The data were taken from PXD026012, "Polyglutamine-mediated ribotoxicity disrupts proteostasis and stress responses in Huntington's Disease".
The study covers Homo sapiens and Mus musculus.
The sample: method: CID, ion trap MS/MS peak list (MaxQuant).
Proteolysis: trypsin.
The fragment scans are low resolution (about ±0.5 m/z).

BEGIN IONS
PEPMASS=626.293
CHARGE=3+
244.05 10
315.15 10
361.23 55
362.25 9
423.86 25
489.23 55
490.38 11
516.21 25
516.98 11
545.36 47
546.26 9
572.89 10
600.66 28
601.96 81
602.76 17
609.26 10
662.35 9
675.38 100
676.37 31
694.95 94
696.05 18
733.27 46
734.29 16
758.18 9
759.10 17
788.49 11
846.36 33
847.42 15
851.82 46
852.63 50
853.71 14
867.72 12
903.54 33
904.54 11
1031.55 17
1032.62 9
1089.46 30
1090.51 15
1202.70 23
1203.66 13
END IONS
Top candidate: (+57.02)-MTDQEAIQDLWQWR
Conf.: low, 45%
Competing matches: MTDQE(+57.02)AIQDLWQWR (very low, 10%); MTD(+57.02)QEAIQDLWQWR (very low, 5%); M(+57.02)TDQEAIQDLWQWR (very low, 5%)
Precursor neutral mass: 1875.857 Da
Fragment matches under the best match: y4+ at 675.38; b11++ at 694.95; b10++ at 601.96; y2+ at 361.23; y3+ at 489.23; b9++ at 545.36; b6+ at 733.27; b13++ at 851.82; y6+ at 903.54; b7+ at 846.36; y4+ isotope at 676.37; b9+ at 1089.46; b4-NH3+ or y7++ at 516.21; b7++ at 423.86; b10+ at 1202.70; b12++ at 759.10; y7+ at 1031.55; b6+ isotope at 734.29; b9+ isotope at 1090.51; b7+ isotope at 847.42; b10+ isotope at 1203.66; y5+ at 788.49; y6+ isotope at 904.54; y3+ isotope at 490.38; y8++ at 572.89; y7+ isotope at 1032.62; y2+ isotope at 362.25; b5+ at 662.35